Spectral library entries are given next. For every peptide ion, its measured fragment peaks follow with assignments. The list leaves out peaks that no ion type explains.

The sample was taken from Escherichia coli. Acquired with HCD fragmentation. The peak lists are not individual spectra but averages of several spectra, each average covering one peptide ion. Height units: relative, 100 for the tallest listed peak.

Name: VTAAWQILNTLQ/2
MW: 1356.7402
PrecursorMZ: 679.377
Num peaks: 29
101.0722 12 imm. Q
130.0510 49 y1-NH3+
147.0776 100 y1+
159.0928 14 imm. W
173.1299 11 a2+
183.1143 11 b2-H2O+
201.1250 15 b2+
226.1207 13 internal TAA-H2O
242.1520 5 y2-H2O+
243.1356 37 y2-NH3+
244.1317 29 internal TAA
254.1520 16 b3-H2O+
260.1628 16 y2+
272.1623 6 b3+
325.1897 7 b4-H2O+
343.2010 11 b4+
344.1863 6 y3-NH3+
386.1847 5 internal AWQ
428.2293 5 internal WQI
430.2161 5 internal TAAW
457.2275 4 internal AAWQ
501.2843 4 a5+
529.2825 6 b5+
639.3297 4 b6-H2O+
657.3373 9 b6+
752.4141 4 b7-H2O+
770.4254 11 b7+
883.5069 4 b8+
1080.5898 4 b10-H2O+
Confidence: 99%

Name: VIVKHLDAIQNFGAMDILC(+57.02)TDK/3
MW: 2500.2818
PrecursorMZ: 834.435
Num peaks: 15
185.1651 66 a2+
213.1597 46 b2+
363.1857 19 y3+
438.7702 16 b8++
523.2184 49 y4+
636.3037 42 y5+
749.3852 30 y6+
864.4174 41 y7+
876.5269 26 b8+
989.6166 28 b9+
995.4535 47 y8+
1066.4913 27 y9+
1123.5160 100 y10+
1270.5861 24 y11+
1384.6295 25 y12+
Confidence: 99%